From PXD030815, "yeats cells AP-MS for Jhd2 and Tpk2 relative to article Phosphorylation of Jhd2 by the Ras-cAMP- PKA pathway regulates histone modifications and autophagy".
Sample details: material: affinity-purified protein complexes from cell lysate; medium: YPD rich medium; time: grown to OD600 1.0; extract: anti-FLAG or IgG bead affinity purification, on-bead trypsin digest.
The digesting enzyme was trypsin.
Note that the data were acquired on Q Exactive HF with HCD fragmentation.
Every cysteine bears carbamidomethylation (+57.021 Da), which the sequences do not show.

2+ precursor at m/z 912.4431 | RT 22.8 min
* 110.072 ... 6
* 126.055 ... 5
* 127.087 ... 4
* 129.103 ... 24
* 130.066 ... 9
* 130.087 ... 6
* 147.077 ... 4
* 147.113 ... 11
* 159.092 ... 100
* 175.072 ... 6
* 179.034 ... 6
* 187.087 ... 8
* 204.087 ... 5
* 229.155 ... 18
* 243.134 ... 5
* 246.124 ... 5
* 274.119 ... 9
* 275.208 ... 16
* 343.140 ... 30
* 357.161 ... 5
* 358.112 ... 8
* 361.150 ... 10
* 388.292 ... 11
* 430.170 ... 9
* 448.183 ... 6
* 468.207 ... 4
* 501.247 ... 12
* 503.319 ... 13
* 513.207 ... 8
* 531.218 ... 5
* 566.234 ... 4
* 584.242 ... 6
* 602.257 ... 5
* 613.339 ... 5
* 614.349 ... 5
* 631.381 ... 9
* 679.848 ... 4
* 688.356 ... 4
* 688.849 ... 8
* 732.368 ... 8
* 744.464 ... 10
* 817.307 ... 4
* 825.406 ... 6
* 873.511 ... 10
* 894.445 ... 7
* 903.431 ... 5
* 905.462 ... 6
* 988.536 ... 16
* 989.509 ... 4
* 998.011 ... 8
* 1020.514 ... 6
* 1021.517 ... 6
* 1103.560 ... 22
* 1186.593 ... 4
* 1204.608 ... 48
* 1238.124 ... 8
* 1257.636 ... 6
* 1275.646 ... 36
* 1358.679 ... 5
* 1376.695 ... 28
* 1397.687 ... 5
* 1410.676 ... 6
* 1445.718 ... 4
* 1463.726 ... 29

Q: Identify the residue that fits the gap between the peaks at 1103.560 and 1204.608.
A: A difference of 101.048 is observed; it matches threonine (T), residue mass 101.048.

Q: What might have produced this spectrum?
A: SSWSTATDDELQDIKK
Assignment confidence: 0.90

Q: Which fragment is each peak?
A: y1-H2O at 129.103, y1-NH3 at 130.087, a2 at 147.077, y1 at 147.113, imm(W) at 159.092, b2 at 175.072, internal EL at 243.134, internal SW-CO at 246.124, internal SW at 274.119, y2 at 275.208, b3-H2O at 343.140, b3 at 361.150, y3 at 388.292, b4-H2O at 430.170, b4 at 448.183, y4 at 503.319, b5-H2O at 531.218, b6-H2O at 602.257, y5-NH3 at 614.349, y5 at 631.381, y12-H2O^2 at 679.848, y12^2 at 688.849, y13^2 at 732.368, y6 at 744.464, y14^2 at 825.406, y7 at 873.511, parent-H2O^2 at 903.431, y8 at 988.536, y9 at 1103.560, y10-H2O at 1186.593, y10 at 1204.608, y11-H2O at 1257.636, y11 at 1275.646, y12-H2O at 1358.679, y12 at 1376.695, y13-H2O at 1445.718, y13 at 1463.726

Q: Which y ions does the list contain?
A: y1, y2, y3, y4, y5, y6, y7, y8, y9, y10, y11, y12, y13 and y14.

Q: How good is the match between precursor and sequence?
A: Theoretical m/z = 912.4365, thus error = +7.2 ppm.

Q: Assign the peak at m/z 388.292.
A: The signal at m/z 388.292 corresponds to y3, namely the last 3 residues (IKK), charge 1+.

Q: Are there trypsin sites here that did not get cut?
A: The enzyme failed to cut after K15, giving a count of 1.